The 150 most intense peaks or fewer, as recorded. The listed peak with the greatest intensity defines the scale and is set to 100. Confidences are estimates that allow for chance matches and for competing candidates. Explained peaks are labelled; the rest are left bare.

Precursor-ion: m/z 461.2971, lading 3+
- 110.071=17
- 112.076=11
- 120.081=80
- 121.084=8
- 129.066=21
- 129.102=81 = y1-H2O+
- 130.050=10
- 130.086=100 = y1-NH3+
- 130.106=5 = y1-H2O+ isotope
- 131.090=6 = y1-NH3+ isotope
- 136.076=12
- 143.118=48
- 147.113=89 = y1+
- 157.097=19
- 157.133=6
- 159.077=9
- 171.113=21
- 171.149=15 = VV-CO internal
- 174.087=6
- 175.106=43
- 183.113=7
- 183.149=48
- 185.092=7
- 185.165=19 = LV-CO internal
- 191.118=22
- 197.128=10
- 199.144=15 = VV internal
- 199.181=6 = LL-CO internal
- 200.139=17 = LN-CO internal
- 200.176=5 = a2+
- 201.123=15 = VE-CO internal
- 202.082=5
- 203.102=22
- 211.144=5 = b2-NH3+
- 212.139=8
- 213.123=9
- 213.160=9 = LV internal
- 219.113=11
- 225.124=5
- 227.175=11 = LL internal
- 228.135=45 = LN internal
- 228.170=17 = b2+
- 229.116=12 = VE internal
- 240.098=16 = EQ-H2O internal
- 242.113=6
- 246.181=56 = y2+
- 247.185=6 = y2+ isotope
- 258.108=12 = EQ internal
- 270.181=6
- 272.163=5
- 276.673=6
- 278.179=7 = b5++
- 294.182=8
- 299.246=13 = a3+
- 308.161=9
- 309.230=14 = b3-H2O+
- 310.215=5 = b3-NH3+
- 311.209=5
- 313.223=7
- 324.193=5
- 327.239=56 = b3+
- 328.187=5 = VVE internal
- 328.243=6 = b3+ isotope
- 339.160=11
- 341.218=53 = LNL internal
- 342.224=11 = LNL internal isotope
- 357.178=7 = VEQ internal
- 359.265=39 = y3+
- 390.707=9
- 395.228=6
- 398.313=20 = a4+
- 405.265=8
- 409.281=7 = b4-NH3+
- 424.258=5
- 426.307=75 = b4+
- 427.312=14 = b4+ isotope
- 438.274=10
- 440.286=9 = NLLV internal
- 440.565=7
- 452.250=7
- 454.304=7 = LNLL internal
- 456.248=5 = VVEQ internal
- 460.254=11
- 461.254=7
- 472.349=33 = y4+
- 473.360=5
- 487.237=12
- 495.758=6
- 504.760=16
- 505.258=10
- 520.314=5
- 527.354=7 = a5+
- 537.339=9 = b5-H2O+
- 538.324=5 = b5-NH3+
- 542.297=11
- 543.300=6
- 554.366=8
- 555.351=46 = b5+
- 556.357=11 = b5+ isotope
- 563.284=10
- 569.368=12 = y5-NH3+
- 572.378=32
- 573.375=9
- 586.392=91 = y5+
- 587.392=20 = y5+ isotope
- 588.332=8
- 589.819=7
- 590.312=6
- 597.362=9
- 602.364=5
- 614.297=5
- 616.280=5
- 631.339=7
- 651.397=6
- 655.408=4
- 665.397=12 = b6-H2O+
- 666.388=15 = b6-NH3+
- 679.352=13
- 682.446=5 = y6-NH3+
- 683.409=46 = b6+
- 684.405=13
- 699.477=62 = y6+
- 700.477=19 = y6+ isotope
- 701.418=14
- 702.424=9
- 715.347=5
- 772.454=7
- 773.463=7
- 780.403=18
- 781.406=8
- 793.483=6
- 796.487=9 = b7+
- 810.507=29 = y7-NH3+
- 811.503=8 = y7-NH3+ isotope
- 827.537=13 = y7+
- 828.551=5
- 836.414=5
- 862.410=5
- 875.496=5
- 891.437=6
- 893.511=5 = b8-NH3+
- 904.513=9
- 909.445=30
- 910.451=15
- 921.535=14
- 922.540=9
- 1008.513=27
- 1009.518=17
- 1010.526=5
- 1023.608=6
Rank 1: KVVVEQLNLLVK
Probability correct: 0.99
Calculated monoisotopic mass: 1380.8704 Da; Error: -0.7 ppm; Observed mass: 1380.869 Da; Order taken from the database: K1-V2
Apparently also in the isolation window: TTGIVETHFTFK (3+), giving b2+ 203.102, y2+ 294.182, y3+ 395.228, y4+ 542.297, y5+ 679.352, y6+ 780.403, y7+ 909.445, y8+ 1008.513

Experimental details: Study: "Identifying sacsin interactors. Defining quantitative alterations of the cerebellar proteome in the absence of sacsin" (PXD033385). Organisms in this study: Homo sapiens and Mus musculus. Enzyme: trypsin. How were the ions fragmented? By HCD.